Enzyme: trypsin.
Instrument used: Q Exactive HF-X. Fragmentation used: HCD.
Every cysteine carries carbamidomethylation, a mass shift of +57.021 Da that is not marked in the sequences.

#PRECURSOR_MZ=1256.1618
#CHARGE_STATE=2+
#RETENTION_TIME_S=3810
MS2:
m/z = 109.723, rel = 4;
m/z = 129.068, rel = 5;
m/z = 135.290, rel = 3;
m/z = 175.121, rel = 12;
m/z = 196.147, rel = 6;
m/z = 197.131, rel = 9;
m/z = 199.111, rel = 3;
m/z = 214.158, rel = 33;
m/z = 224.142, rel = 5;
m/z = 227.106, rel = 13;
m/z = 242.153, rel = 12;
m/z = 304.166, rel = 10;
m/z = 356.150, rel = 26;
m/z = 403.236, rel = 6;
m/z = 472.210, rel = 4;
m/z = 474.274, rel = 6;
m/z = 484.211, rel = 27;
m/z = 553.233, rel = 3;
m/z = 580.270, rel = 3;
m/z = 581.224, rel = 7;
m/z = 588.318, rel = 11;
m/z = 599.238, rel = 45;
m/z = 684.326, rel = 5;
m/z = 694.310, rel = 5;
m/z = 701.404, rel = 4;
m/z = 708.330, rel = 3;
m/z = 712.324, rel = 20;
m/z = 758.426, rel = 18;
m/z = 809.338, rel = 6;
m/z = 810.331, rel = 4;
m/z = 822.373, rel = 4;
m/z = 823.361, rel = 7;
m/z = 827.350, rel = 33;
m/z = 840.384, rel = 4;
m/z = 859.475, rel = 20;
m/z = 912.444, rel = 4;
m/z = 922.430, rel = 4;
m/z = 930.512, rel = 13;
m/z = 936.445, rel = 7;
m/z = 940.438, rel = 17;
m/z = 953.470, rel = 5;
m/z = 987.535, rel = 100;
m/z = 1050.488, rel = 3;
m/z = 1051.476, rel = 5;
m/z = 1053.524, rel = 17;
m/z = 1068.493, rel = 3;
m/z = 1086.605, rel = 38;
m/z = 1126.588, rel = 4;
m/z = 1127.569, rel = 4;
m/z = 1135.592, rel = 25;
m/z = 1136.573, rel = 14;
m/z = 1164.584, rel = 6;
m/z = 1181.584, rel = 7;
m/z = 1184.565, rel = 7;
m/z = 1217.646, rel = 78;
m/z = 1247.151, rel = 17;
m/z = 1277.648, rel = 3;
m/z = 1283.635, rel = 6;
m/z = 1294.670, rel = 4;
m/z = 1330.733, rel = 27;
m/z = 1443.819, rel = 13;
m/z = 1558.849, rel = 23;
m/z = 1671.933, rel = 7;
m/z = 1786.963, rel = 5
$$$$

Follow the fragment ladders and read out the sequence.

The neutral mass calculated from the precursor m/z 1256.1618 and charge 2+ is 2510.309 Da.

y series, read from the C-terminus, starting from water plus a proton (19.018):
y1 175.121: +156.103 = R
y2 304.166: +129.045 = E
y3 403.236: +99.070 = V
y4 474.274: +71.038 = A
y5 588.318: +114.044 = N
y6 701.404: +113.086 = L/I
y7 758.426: +57.022 = G
y8 859.475: +101.049 = T
y9 930.512: +71.037 = A
y10 987.535: +57.023 = G
y11 1086.605: +99.070 = V
y12 1217.646: +131.041 = M
y13 1330.733: +113.087 = L/I
y14 1443.819: +113.086 = L/I
y15 1558.849: +115.030 = D
y16 1671.933: +113.084 = L/I
y17 1786.963: +115.030 = D
Gap from the last y ion to MH+: 724.35 = an unread stretch

Series: b; read from: N-terminus; start: a proton (1.007):
b2 242.153: +241.146 = perhaps L/I + Q (order unknown)
b? 840.384: +598.231 = an unread stretch
b? 953.470: +113.086 = L/I
b? 1068.493: +115.023 = D
b? 1181.584: +113.091 = L/I
b? 1294.670: +113.086 = L/I

Joining the ladders at b 242.153 and y 1786.963: 483.21 = an unread stretch

What the steps support is (241.146 Da)(483.21 Da)DLDLLMVGATGLNAVER; they leave the rest open. Any L could be I.

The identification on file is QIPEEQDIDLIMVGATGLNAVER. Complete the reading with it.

QI weighs 241.143, for the gap of 241.146.
PEEQ weighs 483.197, for the gap of 483.21.
Calculated mass 2510.269 Da; observed 2510.309 Da.

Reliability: 99%
Explained peaks: 129.07 internal-GA | 175.12 y(1) | 199.11 internal-PE-CO | 214.16 a(2) | 224.14 b(2)-H2O | 227.11 internal-PE | 242.15 b(2) | 304.17 y(2) | 356.15 internal-PEE | 403.24 y(3) | 472.21 internal-QDID | 474.27 y(4) | 484.21 internal-PEEQ | 580.27 b(5)-NH3 | 588.32 y(5) | 599.24 internal-PEEQD | 701.40 y(6) | 708.33 b(6)-NH3 | 712.32 internal-PEEQDI | 758.43 y(7) | 822.37 b(7)-H2O | 823.36 b(7)-NH3 | 840.38 b(7) | 859.48 y(8) | 930.51 y(9) | 936.45 b(8)-NH3 | 953.47 b(8) | 987.54 y(10) | 1050.49 b(9)-H2O | 1051.48 b(9)-NH3 | 1068.49 b(9) | 1086.61 y(11) | 1126.59 y(21)-H2O++ | 1135.59 y(21)++ | 1181.58 b(10) | 1217.65 y(12) | 1247.15 precursor-H2O++ | 1277.65 b(11)-NH3 | 1294.67 b(11) | 1330.73 y(13) | 1443.82 y(14) | 1558.85 y(15) | 1671.93 y(16) | 1786.96 y(17)